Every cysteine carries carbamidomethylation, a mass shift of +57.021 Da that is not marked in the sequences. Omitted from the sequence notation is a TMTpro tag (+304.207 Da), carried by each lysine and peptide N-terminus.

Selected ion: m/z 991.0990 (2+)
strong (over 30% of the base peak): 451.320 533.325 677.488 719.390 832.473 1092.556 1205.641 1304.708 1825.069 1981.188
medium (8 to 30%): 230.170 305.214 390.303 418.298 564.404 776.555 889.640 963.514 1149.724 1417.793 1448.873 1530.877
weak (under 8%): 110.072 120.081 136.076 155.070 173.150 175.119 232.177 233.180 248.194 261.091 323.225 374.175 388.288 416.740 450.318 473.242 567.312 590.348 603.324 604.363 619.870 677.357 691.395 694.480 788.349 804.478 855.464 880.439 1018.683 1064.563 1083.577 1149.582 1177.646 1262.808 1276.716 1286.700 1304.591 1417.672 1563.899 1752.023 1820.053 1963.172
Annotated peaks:
451.320: y1 +K
564.404: y2 +I
677.488: y3 +L
776.555: y4 +V
889.640: y5 +L
1018.683: y6 +E
1149.724: y7 +M
1262.808: y8 +I
1448.873: y10 +GE
1563.899: y11 +D
418.298: b1 +I
533.325: b2 +D
590.348: b3 +G
719.390: b4 +E
832.473: b5 +I
963.514: b6 +M
1092.556: b7 +E
1205.641: b8 +L
1304.708: b9 +V
1417.793: b10 +L
1530.877: b11 +I
1286.700: b9-H2O
390.303: a1
691.395: a4
804.478: a5
1064.563: a7
1177.646: a8
1276.716: a9
1981.188: prec
261.091: internal ME
374.175: internal EIM
473.242: internal MELV
305.214: intact tag
Peptide: IDGEIMELVLIK (almost certain)
PTMs: only the fixed ones | Elemental formula: C78[13C]14H159N15[15N]4O25S | Theoretical neutral mass: 1980.1826 Da | Error: +0.4 ppm | Bonds covered: 11 of 11 | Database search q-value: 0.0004 | Protein: Vacuolar protein sorting-associated protein 13C (VPS13C, A0A9F5N3C1) | Organism: Python bivittatus | Neutral mass: 1980.183 Da | Order not shown by the fragments: none

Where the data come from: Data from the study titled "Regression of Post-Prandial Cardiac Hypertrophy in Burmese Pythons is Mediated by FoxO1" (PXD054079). The biological material was derived from Python bivittatus. The sample: material: heart ventricle tissue; mixed: pooled feeding timepoints (TMT multiplex). The proteins had been digested by trypsin. Source instrument: Q Exactive HF-X. Fragments with a clear isotope pattern were recalculated as singly charged ions.